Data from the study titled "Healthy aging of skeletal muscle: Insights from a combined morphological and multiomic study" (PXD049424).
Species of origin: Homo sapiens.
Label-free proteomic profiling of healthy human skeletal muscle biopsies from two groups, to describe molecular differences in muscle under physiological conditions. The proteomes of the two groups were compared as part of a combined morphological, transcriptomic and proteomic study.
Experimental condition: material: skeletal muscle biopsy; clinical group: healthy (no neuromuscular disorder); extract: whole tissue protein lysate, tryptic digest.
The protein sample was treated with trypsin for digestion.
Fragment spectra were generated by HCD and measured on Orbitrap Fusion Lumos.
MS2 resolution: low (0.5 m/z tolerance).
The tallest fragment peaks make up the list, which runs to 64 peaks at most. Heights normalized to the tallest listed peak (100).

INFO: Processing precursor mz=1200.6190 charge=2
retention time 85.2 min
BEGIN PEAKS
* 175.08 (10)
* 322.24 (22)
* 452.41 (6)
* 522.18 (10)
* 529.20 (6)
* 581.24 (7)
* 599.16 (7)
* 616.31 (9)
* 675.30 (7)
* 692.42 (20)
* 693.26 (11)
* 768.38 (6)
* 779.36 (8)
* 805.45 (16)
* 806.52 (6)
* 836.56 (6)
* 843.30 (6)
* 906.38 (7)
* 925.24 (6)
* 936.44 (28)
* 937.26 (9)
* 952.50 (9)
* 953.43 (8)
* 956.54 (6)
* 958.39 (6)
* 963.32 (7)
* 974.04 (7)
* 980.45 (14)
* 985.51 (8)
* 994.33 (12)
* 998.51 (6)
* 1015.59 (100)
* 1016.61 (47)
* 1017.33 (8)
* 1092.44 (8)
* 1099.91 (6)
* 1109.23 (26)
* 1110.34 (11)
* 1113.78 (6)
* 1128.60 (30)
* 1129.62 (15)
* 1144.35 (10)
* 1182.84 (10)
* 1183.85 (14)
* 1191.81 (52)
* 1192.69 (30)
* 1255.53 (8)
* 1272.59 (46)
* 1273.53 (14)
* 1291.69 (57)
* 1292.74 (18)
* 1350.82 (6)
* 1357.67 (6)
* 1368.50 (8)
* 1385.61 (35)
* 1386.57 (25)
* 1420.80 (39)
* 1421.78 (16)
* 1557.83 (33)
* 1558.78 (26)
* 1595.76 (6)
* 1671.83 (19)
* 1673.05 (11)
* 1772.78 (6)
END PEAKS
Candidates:
#1 IANDN[Deamidated]SLNHEYLPILGLAEFR | 0.85
#2 IAN[Deamidated]DNSLNHEYLPILGLAEFR | 0.10
The site of the modification is ambiguous.
Formula: C108H166N28O34
Theoretical neutral mass: 2399.2121 Da
Bond coverage: 15 of 20
From protein: Aspartate aminotransferase, cytoplasmic (GOT1, P17174)
Protein's organism: Homo sapiens
Observed mass: 2399.223 Da
Stretches of unproven order: A2-D4, P13-I14, G16-L17, A18-E19
Identified fragments (best match):
BEGIN PEAKS
* 175.08 (10) "y1"
* 322.24 (22) "y2"
* 452.41 (6) "?"
* 522.18 (10) "y4"
* 529.20 (6) "b5"
* 581.24 (7) "?"
* 599.16 (7) "b6-NH3"
* 616.31 (9) "b6"
* 675.30 (7) "y6-NH3"
* 692.42 (20) "y6"
* 693.26 (11) "y6 isotope"
* 768.38 (6) "?"
* 779.36 (8) "y13++"
* 805.45 (16) "y7"
* 806.52 (6) "y7 isotope"
* 836.56 (6) "y14++"
* 843.30 (6) "b8"
* 906.38 (7) "?"
* 925.24 (6) "?"
* 936.44 (28) "y16++"
* 937.26 (9) "?"
* 952.50 (9) "a9"
* 953.43 (8) "?"
* 956.54 (6) "?"
* 958.39 (6) "?"
* 963.32 (7) "b9-NH3"
* 974.04 (7) "?"
* 980.45 (14) "b9"
* 985.51 (8) "?"
* 994.33 (12) "y17++"
* 998.51 (6) "y9-NH3"
* 1015.59 (100) "y9"
* 1016.61 (47) "y9 isotope"
* 1017.33 (8) "?"
* 1092.44 (8) "b10-NH3"
* 1099.91 (6) "?"
* 1109.23 (26) "?"
* 1110.34 (11) "?"
* 1113.78 (6) "b20++"
* 1128.60 (30) "y10"
* 1129.62 (15) "y10 isotope"
* 1144.35 (10) "y20++"
* 1182.84 (10) "?"
* 1183.85 (14) "?"
* 1191.81 (52) "precursor-H2O++"
* 1192.69 (30) "?"
* 1255.53 (8) "b11-NH3"
* 1272.59 (46) "b11"
* 1273.53 (14) "b11 isotope"
* 1291.69 (57) "y11"
* 1292.74 (18) "y11 isotope"
* 1350.82 (6) "?"
* 1357.67 (6) "a12"
* 1368.50 (8) "b12-NH3"
* 1385.61 (35) "b12"
* 1386.57 (25) "b12 isotope"
* 1420.80 (39) "y12"
* 1421.78 (16) "y12 isotope"
* 1557.83 (33) "y13"
* 1558.78 (26) "y13 isotope"
* 1595.76 (6) "b14"
* 1671.83 (19) "y14"
* 1673.05 (11) "?"
* 1772.78 (6) "?"
END PEAKS